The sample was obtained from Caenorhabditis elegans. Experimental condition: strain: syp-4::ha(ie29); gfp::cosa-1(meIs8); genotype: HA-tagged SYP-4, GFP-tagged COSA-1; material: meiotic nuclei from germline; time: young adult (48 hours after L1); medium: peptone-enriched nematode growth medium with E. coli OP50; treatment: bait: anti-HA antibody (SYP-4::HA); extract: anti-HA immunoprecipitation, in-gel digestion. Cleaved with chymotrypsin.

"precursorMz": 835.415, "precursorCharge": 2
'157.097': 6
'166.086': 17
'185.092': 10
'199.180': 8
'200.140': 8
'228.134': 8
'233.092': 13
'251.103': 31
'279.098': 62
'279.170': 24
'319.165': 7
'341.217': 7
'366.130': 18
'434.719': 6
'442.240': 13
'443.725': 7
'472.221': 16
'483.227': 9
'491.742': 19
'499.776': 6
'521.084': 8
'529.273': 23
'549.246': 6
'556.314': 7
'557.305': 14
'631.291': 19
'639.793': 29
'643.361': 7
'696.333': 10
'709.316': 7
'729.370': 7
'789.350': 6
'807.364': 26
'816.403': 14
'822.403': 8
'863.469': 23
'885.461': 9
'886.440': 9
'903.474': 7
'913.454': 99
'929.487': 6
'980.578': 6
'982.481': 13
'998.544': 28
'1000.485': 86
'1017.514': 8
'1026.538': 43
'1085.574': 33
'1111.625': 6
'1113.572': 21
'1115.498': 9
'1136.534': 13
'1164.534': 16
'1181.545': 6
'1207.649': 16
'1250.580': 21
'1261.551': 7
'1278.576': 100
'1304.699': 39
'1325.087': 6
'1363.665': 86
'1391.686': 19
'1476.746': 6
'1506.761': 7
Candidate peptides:
1. YDSPSTRPPYNILF (confidence 99%)
Theoretical neutral mass: 1668.8148 Da; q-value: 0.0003; Protein match: Nicalin (nra-2, A5JYX8); Taxon: Caenorhabditis elegans; Measured neutral mass: 1668.815 Da
Interpreted peaks:
y1 +F 166.086
y2 +L 279.170
y7 863.469
y10 +STR 1207.649
y11 +P 1304.699
y13 +DS 1506.761
b2 +YD 279.098
b3 +S 366.130
b7 807.364
b10 +PPY 1164.534
b11 +N 1278.576
b11++ 639.793
b12++ +I 696.333
b7-H2O 789.350
b11-NH3 1261.551
a2 251.103
a10 1136.534
a11 1250.580
int NIL 341.217
int PSTR 442.240
int PPYN 472.221